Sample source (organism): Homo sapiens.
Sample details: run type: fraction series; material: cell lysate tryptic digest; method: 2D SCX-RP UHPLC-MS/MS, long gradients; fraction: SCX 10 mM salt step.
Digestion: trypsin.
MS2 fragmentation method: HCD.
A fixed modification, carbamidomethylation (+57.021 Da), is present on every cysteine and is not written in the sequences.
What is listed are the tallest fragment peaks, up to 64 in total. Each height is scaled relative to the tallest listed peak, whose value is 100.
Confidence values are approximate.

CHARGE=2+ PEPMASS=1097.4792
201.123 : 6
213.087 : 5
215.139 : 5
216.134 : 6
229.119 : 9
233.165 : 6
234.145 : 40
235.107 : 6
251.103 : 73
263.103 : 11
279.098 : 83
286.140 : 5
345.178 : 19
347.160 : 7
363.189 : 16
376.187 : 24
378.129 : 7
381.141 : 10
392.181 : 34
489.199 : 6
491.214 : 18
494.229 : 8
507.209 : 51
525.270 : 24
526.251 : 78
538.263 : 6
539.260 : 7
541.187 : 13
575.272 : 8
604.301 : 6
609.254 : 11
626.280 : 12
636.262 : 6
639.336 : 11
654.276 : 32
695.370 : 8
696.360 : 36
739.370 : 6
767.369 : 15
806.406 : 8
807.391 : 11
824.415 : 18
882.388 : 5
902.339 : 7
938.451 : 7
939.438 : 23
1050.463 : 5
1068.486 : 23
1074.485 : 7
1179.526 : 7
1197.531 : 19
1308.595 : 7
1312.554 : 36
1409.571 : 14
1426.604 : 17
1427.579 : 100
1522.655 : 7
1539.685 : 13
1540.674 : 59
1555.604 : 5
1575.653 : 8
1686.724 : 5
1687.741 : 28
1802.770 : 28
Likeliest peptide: DYLDFLDDEEDQGIYQ(deam)SK
Match confidence: 99%
Modified residues: deamidation on Q16; Molecular formula: C96H136N20O39; Theoretical neutral mass: 2192.9274 Da; Error: +7.5 ppm; Intensity explained: 83%; Observed mass: 2192.944 Da; Stretches of unproven order: D1-Y2, S17-K18
Marked peaks:
LD-CO internal 201.123
y2-H2O 216.134
LD internal 229.119
y2 234.145
DF-CO internal 235.107
a2 251.103
DF internal 263.103
b2 279.098
y3-H2O 345.178
y3 363.189
LDF internal 376.187
b3 392.181
b4-H2O 489.199
DFLD internal 491.214
b4 507.209
y4 526.251
a5 626.280
b5-H2O 636.262
y5 639.336
b5 654.276
y6 696.360
a6 739.370
b6 767.369
y7-H2O 806.406
y7-NH3 807.391
y7 824.415
b7 882.388
y8 939.438
y9-H2O 1050.463
y9 1068.486
y10-H2O 1179.526
y10 1197.531
y11 1312.554
y12-H2O 1409.571
y12 1427.579
y13-H2O 1522.655
y13 1540.674
b13 1555.604
y14 1687.741
y15 1802.770